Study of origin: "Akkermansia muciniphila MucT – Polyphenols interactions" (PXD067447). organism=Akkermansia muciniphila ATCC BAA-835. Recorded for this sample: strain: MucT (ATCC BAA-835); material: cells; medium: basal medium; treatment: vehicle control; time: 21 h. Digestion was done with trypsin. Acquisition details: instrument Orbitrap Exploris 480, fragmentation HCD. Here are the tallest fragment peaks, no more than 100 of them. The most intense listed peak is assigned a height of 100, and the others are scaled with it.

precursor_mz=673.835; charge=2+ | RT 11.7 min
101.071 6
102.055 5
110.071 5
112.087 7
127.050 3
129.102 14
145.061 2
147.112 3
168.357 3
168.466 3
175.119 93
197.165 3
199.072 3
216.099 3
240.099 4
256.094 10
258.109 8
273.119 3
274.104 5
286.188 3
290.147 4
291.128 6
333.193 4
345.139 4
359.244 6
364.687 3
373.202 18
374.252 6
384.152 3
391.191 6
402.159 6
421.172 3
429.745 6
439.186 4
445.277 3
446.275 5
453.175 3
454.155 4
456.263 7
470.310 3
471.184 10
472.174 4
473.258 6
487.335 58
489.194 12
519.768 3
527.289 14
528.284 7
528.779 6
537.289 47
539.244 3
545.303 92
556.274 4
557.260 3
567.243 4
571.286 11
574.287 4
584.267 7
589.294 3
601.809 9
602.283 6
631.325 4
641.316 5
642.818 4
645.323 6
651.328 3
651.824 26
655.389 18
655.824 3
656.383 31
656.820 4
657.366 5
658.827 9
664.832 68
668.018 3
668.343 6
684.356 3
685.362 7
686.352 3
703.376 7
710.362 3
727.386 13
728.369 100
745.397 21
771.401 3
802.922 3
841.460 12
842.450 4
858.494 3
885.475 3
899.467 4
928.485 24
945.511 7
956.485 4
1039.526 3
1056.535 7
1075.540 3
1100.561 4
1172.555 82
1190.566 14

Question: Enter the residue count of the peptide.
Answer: Residue count: 12.

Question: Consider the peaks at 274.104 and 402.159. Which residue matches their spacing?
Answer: Here the gap is 128.055, a match for glutamine (Q) with its residue mass of 128.059.

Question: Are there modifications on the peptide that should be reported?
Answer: No reportable modification.

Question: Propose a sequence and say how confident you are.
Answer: GSEQSIPTRTDR [secure, 99%]

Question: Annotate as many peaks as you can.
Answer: 101.071 = imm. Q, 102.055 = imm. E, 112.087 = imm. R-NH3, 127.050 = b2-H2O+, 145.061 = b2+, 175.119 = y1+, 216.099 = int QS, 240.099 = int EQ-H2O, 256.094 = b3-H2O+, 258.109 = int EQ, 273.119 = y2-NH3+, 274.104 = b3+, 290.147 = y2+, 345.139 = int SEQ, 364.687 = y6-NH3++, 373.202 = y6++, 384.152 = b4-H2O+, 391.191 = y3+, 402.159 = b4+, 429.745 = y7++, 471.184 = b5-H2O+, 472.174 = b5-NH3+, 473.258 = y8++, 489.194 = b5+, 528.284 = y9-H2O++, 528.779 = y9-NH3++, 537.289 = y9++, 571.286 = int PTRTD, 574.287 = a6+, 584.267 = b6-H2O+, 601.809 = y10++, 602.283 = b6+, 631.325 = y5-NH3+, 645.323 = y11++, 664.832 = parent-H2O++, 727.386 = y6-H2O+, 728.369 = y6-NH3+, 745.397 = y6+, 841.460 = y7-NH3+, 928.485 = y8-NH3+, 945.511 = y8+, 956.485 = b9+, 1039.526 = b10-H2O+, 1056.535 = y9-NH3+, 1172.555 = b11+

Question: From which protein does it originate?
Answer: Prepilin-type N-terminal cleavage/methylation domain-containing protein (Amuc_1583, B2ULL6), residues 166 to 177.